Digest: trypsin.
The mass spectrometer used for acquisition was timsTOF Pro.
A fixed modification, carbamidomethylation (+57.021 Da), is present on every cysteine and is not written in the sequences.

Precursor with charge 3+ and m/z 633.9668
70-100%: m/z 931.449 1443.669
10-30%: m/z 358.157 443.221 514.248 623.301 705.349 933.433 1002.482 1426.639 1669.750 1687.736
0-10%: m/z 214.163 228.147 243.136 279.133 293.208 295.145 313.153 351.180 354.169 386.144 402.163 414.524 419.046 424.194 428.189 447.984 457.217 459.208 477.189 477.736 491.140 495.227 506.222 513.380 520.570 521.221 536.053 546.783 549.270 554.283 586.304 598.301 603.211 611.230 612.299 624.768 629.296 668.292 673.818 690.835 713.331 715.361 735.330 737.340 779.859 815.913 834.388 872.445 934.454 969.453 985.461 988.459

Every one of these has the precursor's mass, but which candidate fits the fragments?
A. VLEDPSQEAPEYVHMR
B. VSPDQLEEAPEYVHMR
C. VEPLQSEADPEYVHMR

Candidate A: VLEDPSQEAPEYVHMR. Per candidate, the matched b and y ions number 11 for A, 6 for B and 5 for C.

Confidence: firm
What each peak is: y7 at 931.449, y12 at 1443.669, y8 at 1002.482, y14 at 1687.736, y14-H2O at 1669.750, b6-H2O at 623.301, y5 at 705.349, y3 at 443.221, y12-NH3 at 1426.639, y13++ at 779.859, y8-NH3 at 985.461, b9 at 969.453, y7-H2O++ at 457.217, b5 at 554.283, y12-H2O++ at 713.331, y6 at 834.388, int(PSQ) at 313.153, int(LE) at 243.136, y11++ at 673.818